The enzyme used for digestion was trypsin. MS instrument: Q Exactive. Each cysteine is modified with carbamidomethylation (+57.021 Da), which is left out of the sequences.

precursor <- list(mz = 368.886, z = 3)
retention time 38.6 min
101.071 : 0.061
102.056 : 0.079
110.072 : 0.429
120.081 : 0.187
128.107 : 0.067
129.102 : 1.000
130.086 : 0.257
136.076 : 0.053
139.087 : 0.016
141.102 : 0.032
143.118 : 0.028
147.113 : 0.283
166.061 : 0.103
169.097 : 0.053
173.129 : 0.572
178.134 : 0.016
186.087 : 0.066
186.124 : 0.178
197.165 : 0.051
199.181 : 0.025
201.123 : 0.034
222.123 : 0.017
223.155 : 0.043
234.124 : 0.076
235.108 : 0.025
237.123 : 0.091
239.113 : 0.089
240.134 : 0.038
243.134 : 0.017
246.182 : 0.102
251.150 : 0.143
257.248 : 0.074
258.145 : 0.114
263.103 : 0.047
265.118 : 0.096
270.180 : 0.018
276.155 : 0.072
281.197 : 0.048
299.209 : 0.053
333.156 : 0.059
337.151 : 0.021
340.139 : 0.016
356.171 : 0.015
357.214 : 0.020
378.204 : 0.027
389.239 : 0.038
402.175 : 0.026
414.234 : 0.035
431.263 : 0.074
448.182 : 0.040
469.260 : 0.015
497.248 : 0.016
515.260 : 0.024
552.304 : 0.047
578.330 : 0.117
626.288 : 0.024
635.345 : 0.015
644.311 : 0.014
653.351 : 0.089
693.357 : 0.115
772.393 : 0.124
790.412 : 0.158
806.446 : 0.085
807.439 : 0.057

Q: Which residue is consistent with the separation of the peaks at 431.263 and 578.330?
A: The distance between the peaks is 147.067, which fits the residue mass of phenylalanine (F), 147.068.

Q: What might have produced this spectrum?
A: IGKLDFGQVK (secure)

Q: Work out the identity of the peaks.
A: {"y1-H2O": 129.102, "y1": 147.113, "y1-NH3": 130.086, "F immonium": 120.081, "y5": 578.330, "y6": 693.357, "y2": 246.182, "y7": 806.446, "y4": 431.263, "Q immonium": 101.071, "int. FGQ": 333.156, "b3": 299.209, "b3-H2O": 281.197, "int. DFGQ": 448.182, "y4-NH3": 414.234, "b3-H2O++": 141.102, "a2": 143.118, "y3-NH3": 357.214}
Another precursor seems to contribute: SLIHTYLEK (3+, m/z 368.54): b2 201.123, y2 276.155, y3 389.239, y4 552.304, y5 653.351, y6 790.412